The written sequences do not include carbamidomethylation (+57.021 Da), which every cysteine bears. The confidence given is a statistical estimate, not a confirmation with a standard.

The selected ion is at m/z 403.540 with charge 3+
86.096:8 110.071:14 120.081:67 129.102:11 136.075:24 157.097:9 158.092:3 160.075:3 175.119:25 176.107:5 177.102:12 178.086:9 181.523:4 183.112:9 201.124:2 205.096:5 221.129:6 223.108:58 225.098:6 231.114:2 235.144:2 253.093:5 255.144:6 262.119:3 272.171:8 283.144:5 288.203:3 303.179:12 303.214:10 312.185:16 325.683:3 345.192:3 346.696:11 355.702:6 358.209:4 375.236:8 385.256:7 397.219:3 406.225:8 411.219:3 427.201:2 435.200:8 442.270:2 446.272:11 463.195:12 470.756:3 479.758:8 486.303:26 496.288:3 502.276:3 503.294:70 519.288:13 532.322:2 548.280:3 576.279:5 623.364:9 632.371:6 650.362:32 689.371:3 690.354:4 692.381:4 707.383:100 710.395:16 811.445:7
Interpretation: SYFTSHTLPR (99%)
Monoisotopic mass: 1207.5986 Da
Bonds covered: 8 of 9
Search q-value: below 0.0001
From protein: START domain-containing protein (TGME49_228130, S8G6G5)
Taxon: Toxoplasma gondii
Neutral mass: 1207.598 Da
Order taken from the database: S1-Y2
Marked peaks: imm F = 120.08, a2+ = 223.11, y4+ = 486.30, y1+ = 175.12, imm Y = 136.08, y6+ = 710.40, y5++ = 312.19, imm H = 110.07, y5-H2O++ = 303.18, y6-H2O++ = 346.70, y5+ = 623.36, y2+ = 272.17, imm L/I = 86.10, y7++ = 406.23, y8++ = 479.76, y7+ = 811.45, y3+ = 385.26, internal SH = 225.10, y6++ = 355.70, y2-NH3+ = 255.14, y6-H2O+ = 692.38, y7-H2O++ = 397.22, y1-NH3+ = 158.09, y8-H2O++ = 470.76, y4-NH3++ = 235.14
Probable co-eluting peptide: VGFGASIR [z=2] - b2+ = 157.10, y2+ = 288.20, y3+ = 375.24, y4+ = 446.27, y5+ = 503.29, y6+ = 650.36, y7+ = 707.38

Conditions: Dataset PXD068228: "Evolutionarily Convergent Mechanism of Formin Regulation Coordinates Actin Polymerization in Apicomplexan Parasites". Sample organism: Toxoplasma gondii ME49. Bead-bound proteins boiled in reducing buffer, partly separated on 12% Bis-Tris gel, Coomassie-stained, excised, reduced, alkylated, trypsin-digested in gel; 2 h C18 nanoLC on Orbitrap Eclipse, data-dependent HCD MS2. Sample conditions: strain: ME49; extract: in-gel tryptic digest. Proteins were cut into peptides with trypsin. The spectra were recorded on Orbitrap Eclipse.